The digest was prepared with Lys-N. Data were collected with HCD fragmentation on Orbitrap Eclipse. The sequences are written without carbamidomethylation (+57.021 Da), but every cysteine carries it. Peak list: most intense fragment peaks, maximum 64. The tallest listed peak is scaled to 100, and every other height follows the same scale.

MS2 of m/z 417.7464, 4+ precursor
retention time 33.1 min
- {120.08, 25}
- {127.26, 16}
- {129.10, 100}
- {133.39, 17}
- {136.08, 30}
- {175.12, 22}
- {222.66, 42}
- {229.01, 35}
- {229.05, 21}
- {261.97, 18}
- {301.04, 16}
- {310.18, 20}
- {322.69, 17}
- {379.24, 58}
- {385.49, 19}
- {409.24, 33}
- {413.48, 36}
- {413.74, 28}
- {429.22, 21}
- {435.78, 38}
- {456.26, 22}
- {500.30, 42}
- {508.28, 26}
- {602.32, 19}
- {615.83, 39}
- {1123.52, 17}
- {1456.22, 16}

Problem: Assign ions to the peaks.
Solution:
379.24	y6(2+)
222.66	y3(2+)
500.30	y8(2+)
435.78	y7(2+)
456.26	b7(2+)
175.12	y1
322.69	y5(2+)

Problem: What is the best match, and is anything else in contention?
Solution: KRQQQELIAELRR
Probability correct: 0.99